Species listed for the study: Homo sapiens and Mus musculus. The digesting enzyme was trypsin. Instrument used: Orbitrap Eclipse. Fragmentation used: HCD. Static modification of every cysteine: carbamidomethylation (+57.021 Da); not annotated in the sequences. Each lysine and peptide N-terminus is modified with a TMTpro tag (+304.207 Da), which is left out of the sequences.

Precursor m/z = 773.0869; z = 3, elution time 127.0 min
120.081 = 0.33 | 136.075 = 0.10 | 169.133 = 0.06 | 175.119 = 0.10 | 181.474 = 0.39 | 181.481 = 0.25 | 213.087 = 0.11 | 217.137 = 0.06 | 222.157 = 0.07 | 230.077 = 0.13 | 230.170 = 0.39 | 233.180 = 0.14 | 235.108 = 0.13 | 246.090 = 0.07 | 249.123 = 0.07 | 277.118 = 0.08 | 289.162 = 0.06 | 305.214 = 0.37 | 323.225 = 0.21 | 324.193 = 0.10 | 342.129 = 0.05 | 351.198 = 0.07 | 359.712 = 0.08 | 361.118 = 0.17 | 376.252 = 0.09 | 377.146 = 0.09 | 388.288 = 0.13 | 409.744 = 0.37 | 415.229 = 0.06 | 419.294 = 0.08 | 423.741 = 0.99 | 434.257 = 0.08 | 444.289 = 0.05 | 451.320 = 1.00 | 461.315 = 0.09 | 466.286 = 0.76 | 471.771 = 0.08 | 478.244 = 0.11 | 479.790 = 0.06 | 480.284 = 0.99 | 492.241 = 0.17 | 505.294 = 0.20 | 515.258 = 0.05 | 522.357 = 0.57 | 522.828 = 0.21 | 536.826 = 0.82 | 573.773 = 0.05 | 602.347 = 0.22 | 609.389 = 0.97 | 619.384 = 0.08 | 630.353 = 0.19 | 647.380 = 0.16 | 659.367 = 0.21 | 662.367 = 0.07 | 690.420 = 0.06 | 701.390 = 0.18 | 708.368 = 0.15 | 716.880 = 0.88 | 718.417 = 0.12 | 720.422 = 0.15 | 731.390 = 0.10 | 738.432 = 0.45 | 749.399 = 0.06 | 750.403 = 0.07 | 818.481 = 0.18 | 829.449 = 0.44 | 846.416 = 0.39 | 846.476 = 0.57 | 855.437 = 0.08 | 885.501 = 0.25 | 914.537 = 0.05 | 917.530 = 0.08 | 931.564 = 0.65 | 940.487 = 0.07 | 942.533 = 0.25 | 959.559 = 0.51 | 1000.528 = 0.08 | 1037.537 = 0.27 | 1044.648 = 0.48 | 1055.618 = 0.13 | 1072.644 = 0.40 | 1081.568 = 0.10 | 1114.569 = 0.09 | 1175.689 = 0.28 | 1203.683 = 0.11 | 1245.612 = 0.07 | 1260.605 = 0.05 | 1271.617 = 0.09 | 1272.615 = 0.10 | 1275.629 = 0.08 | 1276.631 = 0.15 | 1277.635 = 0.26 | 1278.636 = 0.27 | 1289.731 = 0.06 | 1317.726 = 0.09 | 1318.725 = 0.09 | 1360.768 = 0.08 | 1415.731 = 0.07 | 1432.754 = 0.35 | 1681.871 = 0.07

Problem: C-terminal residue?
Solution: Lysine, K.

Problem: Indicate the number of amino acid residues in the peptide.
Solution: Its length is 15 residues.

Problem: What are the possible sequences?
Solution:
  RGEAQLLMNDFESAK, 99%

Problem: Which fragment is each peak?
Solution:
mz,ion
120.081,immonium F
230.077,int. ND
246.090,int. MN
249.123,int. FE-CO
277.118,int. FE
305.214,intact tag
324.193,b3^2
351.198,b4-NH3^2
359.712,b4^2
361.118,int. MND
377.146,int. NDF
415.229,b5-NH3^2
423.741,b5^2
451.320,y1
461.315,b1
471.771,b6-NH3^2
480.284,b6^2
522.357,y2
536.826,b7^2
602.347,b8^2
609.389,y3
619.384,a3
630.353,b3-NH3
647.380,b3
659.367,b9^2
690.420,a4
701.390,b4-NH3
708.368,b10-NH3^2
716.880,b10^2
718.417,b4
720.422,y4-H2O
738.432,y4
818.481,a5
829.449,b5-NH3
846.416,b12-NH3^2
846.476,b5
885.501,y5
931.564,a6
942.533,b6-NH3
959.559,b6
1000.528,y6
1044.648,a7
1055.618,b7-NH3
1072.644,b7
1114.569,y7
1175.689,a8
1203.683,b8
1245.612,y8
1289.731,a9
1317.726,b9
1318.725,b9 iso1
1415.731,b10-NH3
1432.754,b10